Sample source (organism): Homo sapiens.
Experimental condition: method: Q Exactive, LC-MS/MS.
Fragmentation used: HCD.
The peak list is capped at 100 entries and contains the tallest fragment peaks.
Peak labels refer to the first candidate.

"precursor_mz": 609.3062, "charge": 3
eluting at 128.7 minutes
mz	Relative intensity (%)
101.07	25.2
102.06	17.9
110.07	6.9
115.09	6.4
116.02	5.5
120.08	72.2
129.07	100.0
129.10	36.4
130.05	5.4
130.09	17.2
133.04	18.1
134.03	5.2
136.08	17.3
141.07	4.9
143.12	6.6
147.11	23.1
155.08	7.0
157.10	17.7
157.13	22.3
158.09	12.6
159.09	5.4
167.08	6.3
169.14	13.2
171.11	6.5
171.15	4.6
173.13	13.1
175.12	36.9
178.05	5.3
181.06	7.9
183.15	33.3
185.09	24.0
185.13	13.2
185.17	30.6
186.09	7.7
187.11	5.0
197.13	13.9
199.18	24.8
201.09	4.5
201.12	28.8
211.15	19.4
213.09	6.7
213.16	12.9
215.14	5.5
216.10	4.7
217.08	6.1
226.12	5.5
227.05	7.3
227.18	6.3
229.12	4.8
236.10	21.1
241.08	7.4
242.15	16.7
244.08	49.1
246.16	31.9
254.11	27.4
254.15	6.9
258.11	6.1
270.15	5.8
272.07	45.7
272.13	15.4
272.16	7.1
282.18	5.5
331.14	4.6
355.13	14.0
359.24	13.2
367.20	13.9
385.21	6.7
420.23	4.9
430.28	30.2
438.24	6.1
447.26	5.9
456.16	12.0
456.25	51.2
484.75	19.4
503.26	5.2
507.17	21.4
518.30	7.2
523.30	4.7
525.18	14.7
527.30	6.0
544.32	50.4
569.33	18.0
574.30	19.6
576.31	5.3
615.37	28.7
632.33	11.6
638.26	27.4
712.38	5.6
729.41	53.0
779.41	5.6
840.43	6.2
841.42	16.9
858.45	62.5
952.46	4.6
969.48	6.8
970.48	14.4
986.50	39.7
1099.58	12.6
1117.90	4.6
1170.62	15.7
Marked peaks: 175.12 y1 +R, 246.16 y2 +A, 359.24 y3 +L, 430.28 y4 +A, 544.32 y5 +N, 615.37 y6 +A, 729.41 y7 +N, 858.45 y8 +E, 986.50 y9 +Q, 1099.58 y10 +I, 1170.62 y11 +A, 272.07 b2 +[-17.0265]-QC[+57.0215], 456.16 b4 +PS, 158.09 y1-NH3, 527.30 y5-NH3, 712.38 y7-NH3, 840.43 y8-H2O, 841.42 y8-NH3, 969.48 y9-NH3, 484.75 y9-H2O^2+, 525.18 b5-H2O, 638.26 b6-H2O, 244.08 a2, 254.11 internal PSS-H2O, 254.15 internal SLA-H2O, 272.13 internal PSS, 272.16 internal SLA, 385.21 internal PSSL, 456.25 internal PSSLA, 569.33 internal PSSLAI, 101.07 imm Q, 102.06 imm E, 133.04 imm C(cam)
Best match: [-17.0265]-QC[+57.0215]PSSLAIQENANALAR
Chance of being right: 99%
Alternative assignments: none close
Mods: cyclisation to pyroglutamate on the N-terminus and carbamidomethylation on C2
Elemental formula: C75H124N24O27S
Theoretical neutral mass: 1824.8788 Da
Precursor error: +9.8 ppm
Matched intensity: 47%
Cleavages seen: 13 of 16
Source protein: Fructose-bisphosphate aldolase B (ALDOB, P05062)
Residues: 157-173
Observed mass: 1824.897 Da
Residues whose order the peaks leave open: Q1-C2, P3-S4, S5-L6